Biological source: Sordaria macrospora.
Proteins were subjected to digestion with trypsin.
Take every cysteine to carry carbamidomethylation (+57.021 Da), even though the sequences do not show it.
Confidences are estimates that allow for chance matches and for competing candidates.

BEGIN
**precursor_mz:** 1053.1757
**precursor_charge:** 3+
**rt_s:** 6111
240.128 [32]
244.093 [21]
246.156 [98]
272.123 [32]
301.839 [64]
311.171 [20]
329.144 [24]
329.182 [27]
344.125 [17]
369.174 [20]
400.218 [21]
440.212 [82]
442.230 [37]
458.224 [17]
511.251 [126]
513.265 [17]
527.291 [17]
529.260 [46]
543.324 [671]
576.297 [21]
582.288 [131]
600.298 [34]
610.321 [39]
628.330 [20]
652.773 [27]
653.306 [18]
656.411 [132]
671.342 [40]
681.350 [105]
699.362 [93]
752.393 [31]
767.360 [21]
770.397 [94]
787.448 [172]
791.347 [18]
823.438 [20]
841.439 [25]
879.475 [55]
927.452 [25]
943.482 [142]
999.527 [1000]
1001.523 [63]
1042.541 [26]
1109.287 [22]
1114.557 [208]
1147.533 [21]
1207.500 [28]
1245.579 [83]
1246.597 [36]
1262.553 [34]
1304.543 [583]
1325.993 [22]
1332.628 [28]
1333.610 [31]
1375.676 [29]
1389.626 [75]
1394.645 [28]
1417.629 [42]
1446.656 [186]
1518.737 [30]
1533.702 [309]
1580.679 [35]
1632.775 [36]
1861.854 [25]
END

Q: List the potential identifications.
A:
- ASVAEAAVAAGADIVNDVSGGSMDPDMLPTVAR (near certain)

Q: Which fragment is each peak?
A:
| m/z | ion |
|---|---|
| 999.527 | y9+ |
| 543.324 | y5+ |
| 1533.702 | y15+ |
| 1114.557 | y10+ |
| 1446.656 | y14+ |
| 787.448 | y7+ |
| 656.411 | y6+ |
| 582.288 | b7-H2O+ |
| 511.251 | b6-H2O+ |
| 681.350 | b8-H2O+ |
| 246.156 | y2+ |
| 770.397 | b9+ |
| 699.362 | b8+ |
| 1245.579 | y11+ |
| 440.212 | b5-H2O+ |
| 1389.626 | y13+ |
| 529.260 | b6+ |
| 442.230 | internal DIVN |
| 1632.775 | y16+ |
| 600.298 | b7+ |
| 272.123 | internal AEA |
| 752.393 | b9-H2O+ |
| 1332.628 | y12+ |
| 329.182 | b4+ |
| 841.439 | b10+ |
| 1861.854 | y18+ |
| 329.144 | internal VND |
| 767.360 | y15++ |
| 244.093 | internal GAD |
| 311.171 | b4-H2O+ |
| 823.438 | b10-H2O+ |
| 458.224 | b5+ |
| 344.125 | internal MDP |